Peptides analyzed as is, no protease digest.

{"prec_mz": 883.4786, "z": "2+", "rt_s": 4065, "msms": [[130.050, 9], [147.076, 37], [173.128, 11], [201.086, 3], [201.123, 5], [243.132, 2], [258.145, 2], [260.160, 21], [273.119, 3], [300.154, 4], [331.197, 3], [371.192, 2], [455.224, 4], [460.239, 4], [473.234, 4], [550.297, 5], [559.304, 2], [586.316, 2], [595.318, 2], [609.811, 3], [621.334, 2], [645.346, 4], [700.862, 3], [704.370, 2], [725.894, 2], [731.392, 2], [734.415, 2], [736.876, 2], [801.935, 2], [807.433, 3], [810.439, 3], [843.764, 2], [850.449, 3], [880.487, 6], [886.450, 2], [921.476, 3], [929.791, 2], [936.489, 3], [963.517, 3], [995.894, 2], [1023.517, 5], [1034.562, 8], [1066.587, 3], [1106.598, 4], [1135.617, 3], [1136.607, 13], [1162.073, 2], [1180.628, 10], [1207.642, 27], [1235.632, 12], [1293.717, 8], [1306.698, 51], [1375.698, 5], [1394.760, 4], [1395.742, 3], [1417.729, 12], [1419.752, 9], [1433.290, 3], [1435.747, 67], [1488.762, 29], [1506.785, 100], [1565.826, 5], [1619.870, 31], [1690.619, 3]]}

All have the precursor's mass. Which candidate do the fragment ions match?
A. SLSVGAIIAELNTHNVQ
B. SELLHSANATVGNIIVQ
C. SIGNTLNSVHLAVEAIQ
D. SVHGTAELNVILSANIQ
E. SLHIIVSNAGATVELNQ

Pick C, SIGNTLNSVHLAVEAIQ. Matches among the b and y ions: 5 for A, 4 for B, 23 for C, 7 for D and 5 for E.

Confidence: confident, 99%
Labelled peaks: 1506.785 -> b15, 1435.747 -> b14, 1306.698 -> b13, 147.076 -> y1, 1619.870 -> b16, 1207.642 -> b12, 260.160 -> y2, 1136.607 -> b11, 1417.729 -> b14-H2O, 173.128 -> a2, 1180.628 -> y11, 130.050 -> y1-NH3, 1293.717 -> y12, 880.487 -> y8, 1565.826 -> y15, 201.123 -> b2, 1023.517 -> b10, 1394.760 -> y13, 645.346 -> b13-NH3++, 460.239 -> y4, 300.154 -> internal AVE, 473.234 -> b5, 455.224 -> b5-H2O, 1066.587 -> y10, 331.197 -> y3, 810.439 -> b16++, 201.086 -> internal EA, 273.119 -> internal GNT, 371.192 -> internal AVEA, 586.316 -> b6, 559.304 -> y5, 258.145 -> b3, 243.132 -> y2-NH3, 595.318 -> b12-H2O++